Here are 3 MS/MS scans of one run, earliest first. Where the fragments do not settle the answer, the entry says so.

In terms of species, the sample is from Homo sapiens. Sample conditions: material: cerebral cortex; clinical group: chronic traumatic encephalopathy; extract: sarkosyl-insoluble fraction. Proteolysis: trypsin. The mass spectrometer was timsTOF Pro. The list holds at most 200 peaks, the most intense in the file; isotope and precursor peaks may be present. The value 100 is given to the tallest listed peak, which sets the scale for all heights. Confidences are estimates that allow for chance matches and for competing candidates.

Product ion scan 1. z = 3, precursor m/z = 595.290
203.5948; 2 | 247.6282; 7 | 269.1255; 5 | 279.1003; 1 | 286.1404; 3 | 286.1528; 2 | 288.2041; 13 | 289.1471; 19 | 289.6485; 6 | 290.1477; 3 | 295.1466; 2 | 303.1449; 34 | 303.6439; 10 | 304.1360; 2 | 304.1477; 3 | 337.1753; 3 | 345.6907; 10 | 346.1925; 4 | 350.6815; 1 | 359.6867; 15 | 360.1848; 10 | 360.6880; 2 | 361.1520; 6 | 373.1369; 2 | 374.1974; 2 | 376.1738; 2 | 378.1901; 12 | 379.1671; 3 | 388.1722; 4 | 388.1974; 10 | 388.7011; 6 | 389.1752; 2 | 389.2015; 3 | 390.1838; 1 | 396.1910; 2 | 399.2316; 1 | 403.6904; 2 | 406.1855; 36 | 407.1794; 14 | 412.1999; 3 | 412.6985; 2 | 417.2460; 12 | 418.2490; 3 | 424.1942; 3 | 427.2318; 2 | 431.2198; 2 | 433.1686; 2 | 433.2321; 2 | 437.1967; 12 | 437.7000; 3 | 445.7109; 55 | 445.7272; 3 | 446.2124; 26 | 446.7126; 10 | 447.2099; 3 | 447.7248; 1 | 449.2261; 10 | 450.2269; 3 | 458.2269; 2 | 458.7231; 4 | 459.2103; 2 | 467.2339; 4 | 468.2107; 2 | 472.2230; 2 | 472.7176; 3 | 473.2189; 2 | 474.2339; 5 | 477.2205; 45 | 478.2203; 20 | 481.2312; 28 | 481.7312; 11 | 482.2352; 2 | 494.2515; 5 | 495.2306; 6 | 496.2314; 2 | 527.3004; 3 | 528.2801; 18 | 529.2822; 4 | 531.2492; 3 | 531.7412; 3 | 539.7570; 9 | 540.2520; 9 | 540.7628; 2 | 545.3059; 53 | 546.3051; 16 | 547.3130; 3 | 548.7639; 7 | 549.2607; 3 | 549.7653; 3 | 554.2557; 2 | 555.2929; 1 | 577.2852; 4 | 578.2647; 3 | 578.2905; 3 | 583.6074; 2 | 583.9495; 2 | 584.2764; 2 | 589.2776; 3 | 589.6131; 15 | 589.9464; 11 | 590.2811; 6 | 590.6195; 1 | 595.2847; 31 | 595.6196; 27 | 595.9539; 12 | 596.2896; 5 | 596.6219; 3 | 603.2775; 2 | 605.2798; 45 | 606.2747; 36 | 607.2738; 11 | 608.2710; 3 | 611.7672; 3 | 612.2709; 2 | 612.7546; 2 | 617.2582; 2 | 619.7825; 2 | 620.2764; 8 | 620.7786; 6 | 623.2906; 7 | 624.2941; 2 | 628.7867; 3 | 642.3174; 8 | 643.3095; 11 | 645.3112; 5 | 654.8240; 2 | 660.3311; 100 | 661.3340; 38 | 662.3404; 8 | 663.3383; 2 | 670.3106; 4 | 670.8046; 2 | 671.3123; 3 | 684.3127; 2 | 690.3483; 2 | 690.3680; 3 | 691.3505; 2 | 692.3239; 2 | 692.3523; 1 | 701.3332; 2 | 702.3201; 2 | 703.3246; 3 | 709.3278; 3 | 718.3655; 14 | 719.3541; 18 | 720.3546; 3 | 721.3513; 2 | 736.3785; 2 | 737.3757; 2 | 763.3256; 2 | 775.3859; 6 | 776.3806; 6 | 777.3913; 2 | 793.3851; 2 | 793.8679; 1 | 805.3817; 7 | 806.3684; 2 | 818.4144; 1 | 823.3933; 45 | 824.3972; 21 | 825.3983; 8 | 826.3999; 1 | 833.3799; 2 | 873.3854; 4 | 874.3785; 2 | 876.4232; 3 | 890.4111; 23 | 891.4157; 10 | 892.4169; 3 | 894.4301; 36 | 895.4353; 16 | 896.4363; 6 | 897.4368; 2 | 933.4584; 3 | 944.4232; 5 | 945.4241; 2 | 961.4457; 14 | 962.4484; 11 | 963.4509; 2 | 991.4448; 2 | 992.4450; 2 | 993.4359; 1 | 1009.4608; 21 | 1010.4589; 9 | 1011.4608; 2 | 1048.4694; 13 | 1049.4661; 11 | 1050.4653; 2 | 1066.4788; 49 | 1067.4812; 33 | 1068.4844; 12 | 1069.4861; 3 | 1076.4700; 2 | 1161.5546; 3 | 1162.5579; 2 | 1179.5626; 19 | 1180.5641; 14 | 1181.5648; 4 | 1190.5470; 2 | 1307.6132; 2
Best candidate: QAS(-h2o)HAQLGDAYDQEIR, probability 60%; another sequence or form, probability 40%
Fragment assignments: {"660.3311": "y(5)", "445.7109": "b(9)(2+)", "545.3059": "y(4)", "1066.4788": "y(9)", "605.2798": "b(6)", "823.3933": "y(6)", "477.2205": "b(5)", "661.3340": "y(5) 13C", "894.4301": "y(7)", "406.1855": "b(4)", "303.1449": "b(6)(2+)", "1067.4812": "y(9) 13C", "595.2847": "prec(3+)", "481.2312": "b(10)(2+)", "595.6196": "prec(3+) 13C", "446.2124": "b(9)(2+) 13C", "890.4111": "b(9)", "1009.4608": "y(8)", "824.3972": "y(6) 13C", "478.2203": "b(5) 13C", "1179.5626": "y(10)", "528.2801": "y(4)-NH3", "895.4353": "y(7) 13C", "546.3051": "y(4) 13C", "359.6867": "b(7)(2+)", "589.6131": "prec-NH3(3+)", "1180.5641": "y(10) 13C", "961.4457": "b(10)", "718.3655": "b(7)", "1048.4694": "y(9)-H2O", "288.2041": "y(2)", "1068.4844": "y(9) 13C2", "595.9539": "prec(3+) 13C2", "378.1901": "a(4)", "417.2460": "y(3)", "437.1967": "b(9)-NH3(2+)", "643.3095": "y(5)-NH3", "962.4484": "b(10) 13C", "589.9464": "prec-NH3(3+) 13C", "1049.4661": "y(9)-H2O 13C", "481.7312": "b(10)(2+) 13C", "449.2261": "a(5)", "388.1974": "b(8)(2+)", "891.4157": "b(9) 13C", "360.1848": "b(7)(2+) 13C", "303.6439": "b(6)(2+) 13C", "446.7126": "b(9)(2+) 13C2", "1010.4589": "y(8) 13C", "662.3404": "y(5) 13C2", "825.3983": "y(6) 13C2", "642.3174": "y(5)-H2O", "620.2764": "b(12)(2+)", "805.3817": "b(15)(2+)", "388.7011": "b(8)(2+) 13C", "775.3859": "b(8)", "590.2811": "prec-NH3(3+) 13C2", "896.4363": "y(7) 13C2", "620.7786": "b(12)(2+) 13C", "596.2896": "prec(3+) 13C3", "645.3112": "y(11)-H2O(2+)", "944.4232": "b(10)-NH3", "269.1255": "b(3)", "1181.5648": "y(10) 13C2", "873.3854": "b(9)-NH3", "529.2822": "y(4)-NH3 13C", "388.1722": "b(4)-H2O", "577.2852": "a(6)", "472.7176": "b(10)-NH3(2+)", "447.2099": "b(9)(2+) 13C3", "418.2490": "y(3) 13C", "450.2269": "a(5) 13C", "437.7000": "b(9)-NH3(2+) 13C", "1069.4861": "y(9) 13C3", "933.4584": "a(10)", "690.3680": "a(7)", "611.7672": "b(12)-NH3(2+)", "589.2776": "prec-H2O(3+)", "389.2015": "b(8)(2+) 13C2", "412.1999": "y(6)(2+)", "547.3130": "y(4) 13C2", "527.3004": "y(4)-H2O", "286.1404": "int(LGD)", "892.4169": "b(9) 13C2", "304.1477": "b(6)(2+) 13C2", "578.2905": "a(6) 13C", "1161.5546": "y(10)-H2O", "876.4232": "y(7)-H2O", "1011.4608": "y(8) 13C2", "612.2709": "b(12)-NH3(2+) 13C", "992.4450": "y(8)-NH3", "963.4509": "b(10) 13C2", "1307.6132": "y(11)", "403.6904": "y(6)-NH3(2+)", "360.6880": "b(7)(2+) 13C2", "991.4448": "y(8)-H2O", "389.1752": "b(4)-H2O 13C", "1050.4653": "y(9)-H2O 13C2", "554.2557": "b(11)-NH3(2+)", "684.3127": "b(13)(2+)", "663.3383": "y(5) 13C3", "472.2230": "b(10)-H2O(2+)", "412.6985": "y(6)(2+) 13C", "473.2189": "b(10)-NH3(2+) 13C", "1162.5579": "y(10)-H2O 13C", "701.3332": "b(7)-NH3", "806.3684": "y(6)-NH3", "897.4368": "y(7) 13C3", "482.2352": "b(10)(2+) 13C2", "203.5948": "b(4)(2+)", "459.2103": "b(5)-H2O", "373.1369": "int(DQE)", "945.4241": "b(10)-NH3 13C", "399.2316": "y(3)-H2O", "590.6195": "prec-NH3(3+) 13C3", "447.7248": "y(7)(2+)", "826.3999": "y(6) 13C3", "279.1003": "int(YD)", "350.6815": "b(7)-H2O(2+)"}

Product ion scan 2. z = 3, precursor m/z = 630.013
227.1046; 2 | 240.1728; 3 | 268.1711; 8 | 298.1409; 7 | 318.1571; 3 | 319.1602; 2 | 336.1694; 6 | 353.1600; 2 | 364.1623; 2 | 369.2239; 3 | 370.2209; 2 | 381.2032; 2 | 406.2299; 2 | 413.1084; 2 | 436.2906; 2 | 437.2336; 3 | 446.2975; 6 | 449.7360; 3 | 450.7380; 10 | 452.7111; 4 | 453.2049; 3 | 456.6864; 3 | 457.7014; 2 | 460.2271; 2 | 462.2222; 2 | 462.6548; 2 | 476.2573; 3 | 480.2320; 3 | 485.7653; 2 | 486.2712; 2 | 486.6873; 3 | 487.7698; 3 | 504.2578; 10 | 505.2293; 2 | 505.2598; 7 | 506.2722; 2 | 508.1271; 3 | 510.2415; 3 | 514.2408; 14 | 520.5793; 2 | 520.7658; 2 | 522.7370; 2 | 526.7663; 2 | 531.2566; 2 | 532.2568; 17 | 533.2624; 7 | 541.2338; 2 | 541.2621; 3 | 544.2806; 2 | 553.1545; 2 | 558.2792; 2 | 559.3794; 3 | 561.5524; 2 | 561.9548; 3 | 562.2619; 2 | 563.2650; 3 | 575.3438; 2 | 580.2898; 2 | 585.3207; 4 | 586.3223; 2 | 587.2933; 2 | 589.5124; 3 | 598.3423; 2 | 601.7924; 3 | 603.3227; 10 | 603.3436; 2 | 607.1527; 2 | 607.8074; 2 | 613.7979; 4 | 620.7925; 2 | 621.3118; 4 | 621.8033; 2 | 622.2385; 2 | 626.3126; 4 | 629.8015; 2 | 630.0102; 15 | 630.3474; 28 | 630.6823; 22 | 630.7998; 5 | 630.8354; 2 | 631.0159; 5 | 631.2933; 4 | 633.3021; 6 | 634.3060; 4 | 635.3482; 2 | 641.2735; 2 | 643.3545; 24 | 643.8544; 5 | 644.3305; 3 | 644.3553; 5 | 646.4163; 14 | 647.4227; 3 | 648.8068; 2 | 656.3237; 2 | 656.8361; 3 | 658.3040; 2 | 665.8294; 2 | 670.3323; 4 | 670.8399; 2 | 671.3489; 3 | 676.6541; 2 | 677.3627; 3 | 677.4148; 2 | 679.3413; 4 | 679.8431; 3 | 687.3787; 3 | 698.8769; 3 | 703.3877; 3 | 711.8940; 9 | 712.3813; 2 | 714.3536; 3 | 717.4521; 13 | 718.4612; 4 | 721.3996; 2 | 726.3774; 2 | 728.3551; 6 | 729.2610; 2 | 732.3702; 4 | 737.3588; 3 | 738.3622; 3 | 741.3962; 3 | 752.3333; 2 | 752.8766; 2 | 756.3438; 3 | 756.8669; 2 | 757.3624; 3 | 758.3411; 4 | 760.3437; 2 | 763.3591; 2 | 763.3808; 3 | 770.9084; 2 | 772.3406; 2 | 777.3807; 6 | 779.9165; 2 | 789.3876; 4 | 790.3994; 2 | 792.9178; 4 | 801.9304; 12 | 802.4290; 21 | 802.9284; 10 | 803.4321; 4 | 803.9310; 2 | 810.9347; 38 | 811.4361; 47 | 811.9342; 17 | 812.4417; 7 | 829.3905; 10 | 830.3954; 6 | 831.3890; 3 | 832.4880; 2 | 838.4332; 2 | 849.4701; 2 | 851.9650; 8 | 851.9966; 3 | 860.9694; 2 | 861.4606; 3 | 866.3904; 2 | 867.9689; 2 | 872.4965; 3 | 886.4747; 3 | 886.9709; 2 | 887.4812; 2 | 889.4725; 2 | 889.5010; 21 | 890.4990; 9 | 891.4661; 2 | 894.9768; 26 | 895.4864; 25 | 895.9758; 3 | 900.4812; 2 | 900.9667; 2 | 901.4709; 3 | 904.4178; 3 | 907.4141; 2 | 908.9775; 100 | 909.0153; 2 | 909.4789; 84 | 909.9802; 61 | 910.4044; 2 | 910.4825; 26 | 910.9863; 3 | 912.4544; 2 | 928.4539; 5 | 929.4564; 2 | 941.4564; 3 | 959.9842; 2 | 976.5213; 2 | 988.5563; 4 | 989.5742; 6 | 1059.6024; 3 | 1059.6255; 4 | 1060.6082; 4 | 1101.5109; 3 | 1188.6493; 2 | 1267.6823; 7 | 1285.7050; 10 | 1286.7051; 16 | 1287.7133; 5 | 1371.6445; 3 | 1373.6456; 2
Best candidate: VS(-h2o)VPTHPEAVGDASLTVVK, probability 75%; VSVPT(-h2o)HPEAVGDASLTVVK, probability 10%
The doubt is over which residue is modified.
Fragment assignments for the leading candidate: {"811.4361": "y(16)(2+) 13C", "810.9347": "y(16)(2+)", "630.3474": "prec(3+) 13C", "894.9768": "y(18)(2+)", "895.4864": "y(18)(2+) 13C", "643.3545": "y(13)(2+)", "630.6823": "prec(3+) 13C2", "802.4290": "y(16)-NH3(2+)", "889.5010": "y(9)", "811.9342": "y(16)(2+) 13C2", "1286.7051": "y(13) 13C", "630.0102": "prec(3+)", "646.4163": "y(6)", "717.4521": "y(7)", "801.9304": "y(16)-H2O(2+)", "450.7380": "b(9)(2+)", "1285.7050": "y(13)", "802.9284": "y(16)-NH3(2+) 13C", "603.3227": "b(6)", "890.4990": "y(9) 13C", "711.8940": "y(14)(2+)", "851.9650": "y(17)-NH3(2+)", "268.1711": "b(3)", "298.1409": "int(PEA)", "812.4417": "y(16)(2+) 13C3", "1267.6823": "y(13)-H2O", "633.3021": "int(PTHPEA)", "336.1694": "int(PTH)", "446.2975": "y(4)", "643.8544": "y(13)(2+) 13C", "644.3553": "y(13)(2+) 13C2", "631.0159": "prec(3+) 13C3", "1287.7133": "y(13) 13C2", "585.3207": "b(6)-H2O", "718.4612": "y(7) 13C", "634.3060": "int(PTHPEA) 13C", "988.5563": "y(10)", "803.4321": "y(16)-NH3(2+) 13C2", "559.3794": "y(5)", "240.1728": "a(3)", "318.1571": "int(PTH-H2O)", "1059.6024": "y(11)", "763.3808": "b(16)-H2O(2+)", "886.4747": "y(18)-NH3(2+)", "647.4227": "y(6) 13C", "586.3223": "b(6)-H2O 13C", "803.9310": "y(16)-NH3(2+) 13C3", "656.3237": "b(14)-H2O(2+)", "1188.6493": "y(12)", "562.2619": "int(PTHPE)", "486.2712": "y(10)-NH3(2+)", "364.1623": "int(HPE)", "832.4880": "y(8)", "621.8033": "b(13)(2+)", "886.9709": "y(18)-NH3(2+) 13C"}

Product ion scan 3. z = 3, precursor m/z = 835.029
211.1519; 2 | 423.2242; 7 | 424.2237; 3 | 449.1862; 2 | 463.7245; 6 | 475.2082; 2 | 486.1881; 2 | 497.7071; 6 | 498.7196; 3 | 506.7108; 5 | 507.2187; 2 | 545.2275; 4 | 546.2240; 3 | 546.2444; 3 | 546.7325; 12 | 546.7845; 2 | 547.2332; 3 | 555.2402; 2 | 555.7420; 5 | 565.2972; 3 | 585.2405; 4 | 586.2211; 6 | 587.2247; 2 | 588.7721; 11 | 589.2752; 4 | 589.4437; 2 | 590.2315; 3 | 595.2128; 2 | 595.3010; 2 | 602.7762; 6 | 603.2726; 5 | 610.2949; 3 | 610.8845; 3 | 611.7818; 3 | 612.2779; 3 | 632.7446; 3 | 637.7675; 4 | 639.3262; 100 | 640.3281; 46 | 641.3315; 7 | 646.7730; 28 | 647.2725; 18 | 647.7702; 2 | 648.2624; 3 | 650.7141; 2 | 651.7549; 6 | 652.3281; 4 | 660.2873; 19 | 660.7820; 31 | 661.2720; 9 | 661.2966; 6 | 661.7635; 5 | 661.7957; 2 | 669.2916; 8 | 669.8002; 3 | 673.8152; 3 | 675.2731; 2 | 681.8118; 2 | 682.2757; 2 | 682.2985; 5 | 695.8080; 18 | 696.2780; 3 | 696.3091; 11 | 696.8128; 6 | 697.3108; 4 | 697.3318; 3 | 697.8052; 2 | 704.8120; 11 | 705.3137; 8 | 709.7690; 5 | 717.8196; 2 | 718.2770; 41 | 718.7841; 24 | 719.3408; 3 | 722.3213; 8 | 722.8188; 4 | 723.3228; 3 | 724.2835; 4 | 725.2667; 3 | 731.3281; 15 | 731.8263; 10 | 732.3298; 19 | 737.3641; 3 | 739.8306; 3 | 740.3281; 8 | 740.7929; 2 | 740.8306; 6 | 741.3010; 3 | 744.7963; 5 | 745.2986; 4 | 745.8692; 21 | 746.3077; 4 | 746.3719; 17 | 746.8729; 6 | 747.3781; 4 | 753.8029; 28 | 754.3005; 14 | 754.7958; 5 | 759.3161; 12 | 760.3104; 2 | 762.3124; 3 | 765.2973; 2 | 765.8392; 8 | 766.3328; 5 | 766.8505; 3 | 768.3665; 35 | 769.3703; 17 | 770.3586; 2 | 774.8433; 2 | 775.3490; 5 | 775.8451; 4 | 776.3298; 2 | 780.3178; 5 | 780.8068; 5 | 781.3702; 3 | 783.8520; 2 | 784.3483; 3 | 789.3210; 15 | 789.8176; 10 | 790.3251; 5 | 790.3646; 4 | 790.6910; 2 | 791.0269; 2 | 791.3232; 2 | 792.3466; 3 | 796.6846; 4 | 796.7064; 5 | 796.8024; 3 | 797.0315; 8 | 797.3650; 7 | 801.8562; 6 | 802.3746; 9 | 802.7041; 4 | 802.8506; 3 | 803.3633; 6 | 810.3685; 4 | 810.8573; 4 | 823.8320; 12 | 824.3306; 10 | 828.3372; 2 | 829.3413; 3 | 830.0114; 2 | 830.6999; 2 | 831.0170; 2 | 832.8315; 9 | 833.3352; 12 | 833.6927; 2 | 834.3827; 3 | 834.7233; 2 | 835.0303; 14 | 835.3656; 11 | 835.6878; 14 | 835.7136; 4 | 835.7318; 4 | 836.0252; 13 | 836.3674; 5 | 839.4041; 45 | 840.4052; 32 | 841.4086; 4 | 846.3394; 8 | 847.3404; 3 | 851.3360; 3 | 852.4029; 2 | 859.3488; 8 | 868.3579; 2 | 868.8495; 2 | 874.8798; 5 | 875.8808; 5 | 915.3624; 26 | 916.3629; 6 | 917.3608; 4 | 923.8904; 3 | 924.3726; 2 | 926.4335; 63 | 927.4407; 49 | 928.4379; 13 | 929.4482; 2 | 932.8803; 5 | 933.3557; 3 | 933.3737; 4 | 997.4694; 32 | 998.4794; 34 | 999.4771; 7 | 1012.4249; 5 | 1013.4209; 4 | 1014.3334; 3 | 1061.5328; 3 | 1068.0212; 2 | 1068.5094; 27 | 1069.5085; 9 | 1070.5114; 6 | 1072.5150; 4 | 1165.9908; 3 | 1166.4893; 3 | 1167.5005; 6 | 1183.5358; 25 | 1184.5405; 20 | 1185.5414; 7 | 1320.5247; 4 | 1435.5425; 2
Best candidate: TATC(pam)HSSSS(ph)PPIDAASAEPYGFR, probability 95%
Backbone bonds with an ion: 13 of 22; Order taken from the database: T1-A2, T3-H5, P11-I12, P19-R23
Fragment assignments: {"639.3262": "y(5)", "926.4335": "y(8)", "927.4407": "y(8) 13C", "640.3281": "y(5) 13C", "839.4041": "y(7)", "718.2770": "b(13)(2+)", "768.3665": "y(6)", "998.4794": "y(9) 13C", "997.4694": "y(9)", "840.4052": "y(7) 13C", "753.8029": "b(14)(2+)", "1068.5094": "y(10)", "915.3624": "b(9)-H3PO4", "1183.5358": "y(11)", "718.7841": "b(13)(2+) 13C", "745.8692": "y(14)(2+)", "1184.5405": "y(11) 13C", "746.3719": "y(14)(2+) 13C", "769.3703": "y(6) 13C", "789.3210": "b(15)(2+)", "754.3005": "b(14)(2+) 13C", "928.4379": "y(8) 13C2", "833.3352": "b(16)(2+) 13C", "759.3161": "b(7)", "823.8320": "b(16)-H2O(2+)", "704.8120": "b(14)-H3PO4(2+)", "789.8176": "b(15)(2+) 13C", "824.3306": "b(16)-H2O(2+) 13C", "802.3746": "prec-H3PO4(3+)", "1069.5085": "y(10) 13C", "832.8315": "b(16)(2+)", "846.3394": "b(8)", "705.3137": "b(14)-H3PO4(2+) 13C", "859.3488": "b(17)-H2O(2+)", "740.3281": "b(15)-H3PO4(2+)", "669.2916": "b(13)-H3PO4(2+)", "423.2242": "int(PPID)", "999.4771": "y(9) 13C2", "641.3315": "y(5) 13C2", "1185.5414": "y(11) 13C2", "651.7549": "b(12)-H2O(2+)", "746.8729": "y(14)(2+) 13C2", "916.3629": "b(9)-H3PO4 13C", "740.8306": "b(15)-H3PO4(2+) 13C", "463.7245": "y(8)(2+)", "1070.5114": "y(10) 13C2", "506.7108": "b(10)-H3PO4(2+)", "790.3251": "b(15)(2+) 13C2", "780.3178": "b(15)-H2O(2+)", "1012.4249": "b(10)-H3PO4", "744.7963": "b(14)-H2O(2+)", "754.7958": "b(14)(2+) 13C2", "932.8803": "b(18)(2+)", "933.3737": "b(18)(2+) 13C", "585.2405": "b(5)", "745.2986": "b(14)-H2O(2+) 13C", "1320.5247": "b(12)", "917.3608": "b(9)-H3PO4 13C2", "802.7041": "prec-H3PO4(3+) 13C", "1013.4209": "b(10)-H3PO4 13C", "841.4086": "y(7) 13C2", "747.3781": "y(14)(2+) 13C3", "612.2779": "b(12)-H3PO4(2+) 13C", "1165.9908": "y(21)(2+)", "847.3404": "b(8) 13C", "741.3010": "b(7)-H2O", "784.3483": "b(16)-H3PO4(2+) 13C", "829.3413": "prec-NH3(3+)", "611.7818": "b(12)-H3PO4(2+)", "737.3641": "y(14)-NH3(2+)", "424.2237": "int(PPID) 13C", "565.2972": "int(PPIDAA)", "1166.4893": "y(21)(2+) 13C", "697.3318": "y(13)(2+)", "828.3372": "b(8)-H2O", "783.8520": "b(16)-H3PO4(2+)", "555.2402": "b(11)-H3PO4(2+)", "595.2128": "b(11)-H2O(2+)", "868.3579": "b(17)(2+)", "929.4482": "y(8) 13C3", "1435.5425": "b(13)"}